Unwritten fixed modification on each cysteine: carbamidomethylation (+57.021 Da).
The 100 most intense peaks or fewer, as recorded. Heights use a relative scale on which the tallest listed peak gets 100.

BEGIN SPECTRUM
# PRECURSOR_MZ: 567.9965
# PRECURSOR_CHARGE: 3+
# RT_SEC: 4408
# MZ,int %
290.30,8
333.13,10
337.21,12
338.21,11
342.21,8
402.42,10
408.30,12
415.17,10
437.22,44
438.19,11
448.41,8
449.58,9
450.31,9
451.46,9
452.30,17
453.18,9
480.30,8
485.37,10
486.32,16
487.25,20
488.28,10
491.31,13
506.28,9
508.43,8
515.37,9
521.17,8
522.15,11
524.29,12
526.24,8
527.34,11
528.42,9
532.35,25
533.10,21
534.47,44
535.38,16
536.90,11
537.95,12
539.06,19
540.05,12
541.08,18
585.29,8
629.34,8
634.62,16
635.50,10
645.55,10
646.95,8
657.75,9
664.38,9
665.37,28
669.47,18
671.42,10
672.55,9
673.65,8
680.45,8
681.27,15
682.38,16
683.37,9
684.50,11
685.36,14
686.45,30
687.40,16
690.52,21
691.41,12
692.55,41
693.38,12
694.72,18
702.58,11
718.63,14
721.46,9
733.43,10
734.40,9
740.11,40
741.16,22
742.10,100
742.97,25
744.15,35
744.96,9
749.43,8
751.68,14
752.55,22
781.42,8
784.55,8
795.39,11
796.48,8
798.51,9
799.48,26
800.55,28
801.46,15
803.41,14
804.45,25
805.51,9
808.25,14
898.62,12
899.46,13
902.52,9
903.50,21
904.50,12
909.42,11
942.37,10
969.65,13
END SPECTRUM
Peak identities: 487.25: y(4) | 686.45: y(6) +QA | 799.48: y(7) +L | 898.62: y(8) +V | 969.65: y(9) +A | 485.37: y(9)(2+) | 692.55: y(13)(2+) | 742.10: y(14)(2+) +V | 733.43: b(7) | 804.45: b(8) +A | 903.50: b(9) +V | 452.30: b(9)(2+) | 781.42: y(7)-H2O | 687.40: y(6) M+1 | 805.51: b(8) M+1 | 904.50: b(9) M+1
Leading candidate: SK(+4.03)VDEAVAVLQAHQAK(+4.03)
Posterior probability: 99%
Molecular formula: C73H116[2H]8N22O24
Calculated monoisotopic mass: 1700.9661 Da
Bond coverage: 7 of 15
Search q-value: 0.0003

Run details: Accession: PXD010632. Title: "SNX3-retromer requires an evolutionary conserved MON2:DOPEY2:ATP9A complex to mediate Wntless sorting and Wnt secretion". The sample analysed here came from Homo sapiens. Recorded for this sample: strain: RPE-1; material: cell lysate; extract: GFP nanotrap immunoprecipitation; silac channels: GFP (light), GFP-SNX3 (medium), GFP-SNX12 (heavy). Digestion enzyme: trypsin. The instrument in this experiment was LTQ Orbitrap Velos; ions were fragmented by CID. Fragment masses are of low resolution, good to about 0.5 m/z.